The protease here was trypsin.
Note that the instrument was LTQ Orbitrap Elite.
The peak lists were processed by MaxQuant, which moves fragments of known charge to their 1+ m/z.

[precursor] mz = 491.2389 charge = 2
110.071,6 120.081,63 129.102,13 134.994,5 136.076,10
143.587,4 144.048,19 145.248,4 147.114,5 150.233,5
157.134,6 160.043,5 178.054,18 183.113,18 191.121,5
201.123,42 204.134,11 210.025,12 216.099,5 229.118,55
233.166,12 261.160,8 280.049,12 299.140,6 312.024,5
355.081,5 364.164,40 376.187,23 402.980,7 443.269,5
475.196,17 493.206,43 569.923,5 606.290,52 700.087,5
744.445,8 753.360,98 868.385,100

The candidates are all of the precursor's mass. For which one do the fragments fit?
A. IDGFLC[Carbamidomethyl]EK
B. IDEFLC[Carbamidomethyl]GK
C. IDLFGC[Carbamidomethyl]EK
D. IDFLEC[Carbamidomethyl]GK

IDFLEC[Carbamidomethyl]GK, option D.

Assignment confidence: high, 99%
Ion assignments:
m/z 147.11: y1
m/z 204.13: y2
m/z 364.16: y3
m/z 493.21: y4
m/z 606.29: y5
m/z 753.36: y6
m/z 868.39: y7
m/z 229.12: b2
m/z 376.19: b3
m/z 129.10: y1-H2O
m/z 475.20: y4-H2O
m/z 201.12: a2
m/z 233.17: int(FL-CO)
m/z 261.16: int(FL)
m/z 120.08: imm F